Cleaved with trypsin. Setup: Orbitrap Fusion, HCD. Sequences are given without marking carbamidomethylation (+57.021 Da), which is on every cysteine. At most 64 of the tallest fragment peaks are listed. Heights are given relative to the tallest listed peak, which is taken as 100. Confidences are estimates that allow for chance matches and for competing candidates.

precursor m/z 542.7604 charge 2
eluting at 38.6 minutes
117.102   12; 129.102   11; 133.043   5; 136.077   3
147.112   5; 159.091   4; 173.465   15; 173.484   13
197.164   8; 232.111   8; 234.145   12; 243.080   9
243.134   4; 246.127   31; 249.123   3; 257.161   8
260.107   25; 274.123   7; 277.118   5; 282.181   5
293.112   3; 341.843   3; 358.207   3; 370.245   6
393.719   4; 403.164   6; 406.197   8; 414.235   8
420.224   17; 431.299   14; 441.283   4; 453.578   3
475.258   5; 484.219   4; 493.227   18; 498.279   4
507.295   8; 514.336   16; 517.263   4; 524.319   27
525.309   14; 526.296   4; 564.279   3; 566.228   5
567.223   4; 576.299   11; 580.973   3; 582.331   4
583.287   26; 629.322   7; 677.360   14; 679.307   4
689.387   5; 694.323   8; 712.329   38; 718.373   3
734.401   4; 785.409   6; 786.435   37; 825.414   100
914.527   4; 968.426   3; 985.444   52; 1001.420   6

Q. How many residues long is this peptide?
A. Number of residues: 8.

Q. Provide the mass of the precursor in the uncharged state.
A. 1083.506 Da, found by subtracting 1.00728 from the m/z and multiplying the difference by 2.

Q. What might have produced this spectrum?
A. VCLEYWSK [high, 99%]

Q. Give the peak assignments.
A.
129.102: y1-H2O
133.043: Imm-C(cam)
136.077: Imm-Y
147.112: y1
159.091: Imm-W
232.111: a2
234.145: y2
243.134: int LE
246.127: int CL-CO
260.107: b2
274.123: int CL
293.112: int EY
403.164: int CLE
406.197: int LEY
420.224: y3
484.219: b4-H2O
493.227: y7++
566.228: int CLEY
583.287: y4
694.323: y5-H2O
712.329: y5
825.414: y6
968.426: y7-NH3
985.444: y7

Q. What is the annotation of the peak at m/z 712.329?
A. The signal at m/z 712.329 corresponds to y5, namely the last 5 residues (EYWSK), charge 1+.

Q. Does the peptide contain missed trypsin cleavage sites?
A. It has none.

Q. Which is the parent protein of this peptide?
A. Nuclear export receptor Crm1 (crm1, B6K0G5), residues 356 to 363.

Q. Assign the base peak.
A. You are looking at y6 at m/z 825.414, which corresponds to the last 6 residues (LEYWSK), charge 1+.